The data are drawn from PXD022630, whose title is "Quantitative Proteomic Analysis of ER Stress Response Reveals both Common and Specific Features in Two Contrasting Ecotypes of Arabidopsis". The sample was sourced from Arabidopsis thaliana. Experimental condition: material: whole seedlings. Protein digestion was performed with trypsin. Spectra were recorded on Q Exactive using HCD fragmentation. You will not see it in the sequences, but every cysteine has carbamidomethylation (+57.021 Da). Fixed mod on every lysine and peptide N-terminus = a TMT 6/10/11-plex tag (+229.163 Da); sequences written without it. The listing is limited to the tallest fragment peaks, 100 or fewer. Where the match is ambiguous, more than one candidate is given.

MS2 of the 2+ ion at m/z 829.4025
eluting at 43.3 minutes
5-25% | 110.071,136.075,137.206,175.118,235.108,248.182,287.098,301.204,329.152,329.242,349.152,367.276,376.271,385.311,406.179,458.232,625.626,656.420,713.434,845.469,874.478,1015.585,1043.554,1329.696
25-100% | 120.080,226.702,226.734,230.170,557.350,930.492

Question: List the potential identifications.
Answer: VLDVGCGIGGGDFY - 99%

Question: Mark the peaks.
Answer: 329.152 = y2, 329.242 = b1, 557.350 = b3, 656.420 = b4, 713.434 = b5, 930.492 = b7, 1043.554 = b8, 1329.696 = b12, 1015.585 = a8, 287.098 = internal GGGD, 120.080 = F immonium, 136.075 = Y immonium, 230.170 = cleaved tag

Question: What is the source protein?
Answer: Phosphoethanolamine N-methyltransferase 1 (NMT1, Q9FR44), residues 286 to 299; it is shared, with other genes numbering 11.

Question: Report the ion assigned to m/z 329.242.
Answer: That's b1 at m/z 329.242, in other words the first residue (V), charge 1+.

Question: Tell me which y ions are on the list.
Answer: y2.